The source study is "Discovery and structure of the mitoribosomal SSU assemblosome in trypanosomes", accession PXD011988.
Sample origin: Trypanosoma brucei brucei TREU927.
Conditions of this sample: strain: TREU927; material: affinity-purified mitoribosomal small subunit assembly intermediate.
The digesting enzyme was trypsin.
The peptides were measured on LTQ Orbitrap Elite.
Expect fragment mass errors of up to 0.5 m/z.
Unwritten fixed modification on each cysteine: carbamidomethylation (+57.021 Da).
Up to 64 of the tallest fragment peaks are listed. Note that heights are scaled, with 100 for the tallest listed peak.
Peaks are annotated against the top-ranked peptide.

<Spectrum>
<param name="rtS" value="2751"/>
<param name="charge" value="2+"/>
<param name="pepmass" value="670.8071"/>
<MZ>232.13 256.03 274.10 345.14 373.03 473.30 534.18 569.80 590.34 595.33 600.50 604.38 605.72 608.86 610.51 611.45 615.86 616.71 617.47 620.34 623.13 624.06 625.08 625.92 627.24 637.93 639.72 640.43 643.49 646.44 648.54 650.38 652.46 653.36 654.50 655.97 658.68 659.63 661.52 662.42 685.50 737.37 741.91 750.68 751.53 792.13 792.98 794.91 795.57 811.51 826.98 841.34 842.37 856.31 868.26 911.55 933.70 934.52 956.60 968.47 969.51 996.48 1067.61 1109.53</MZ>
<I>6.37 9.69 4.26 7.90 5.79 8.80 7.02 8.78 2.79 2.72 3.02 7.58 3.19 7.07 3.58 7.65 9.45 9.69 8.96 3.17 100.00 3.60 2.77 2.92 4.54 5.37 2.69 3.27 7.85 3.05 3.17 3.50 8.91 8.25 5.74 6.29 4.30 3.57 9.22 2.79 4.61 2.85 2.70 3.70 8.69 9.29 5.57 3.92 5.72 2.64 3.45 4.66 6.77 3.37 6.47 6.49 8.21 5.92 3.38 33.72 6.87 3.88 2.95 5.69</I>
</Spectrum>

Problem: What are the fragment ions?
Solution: 232.13 is y2, 256.03 is b3-H2O, 274.10 is b3, 473.30 is y4, 569.80 is y10++, 590.34 is b6, 604.38 is y5, 661.52 is p-H2O++, 737.37 is b7, 751.53 is y6, 868.26 is b8, 911.55 is y7, 968.47 is y8, 969.51 is y8 13C, 996.48 is b9, 1067.61 is y9, 1109.53 is b10

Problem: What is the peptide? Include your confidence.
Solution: DSAVGCFMQIGR
Match probability: 99%
Lower-ranked matches: nothing close

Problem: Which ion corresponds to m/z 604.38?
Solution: The peak at m/z 604.38 is y5: the last 5 residues (MQIGR), charge 1+.

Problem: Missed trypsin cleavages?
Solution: Missed cleavages: none.

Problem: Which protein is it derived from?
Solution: Uncharacterized protein (Tb11.02.0600, Q386K1), residues 121 to 132.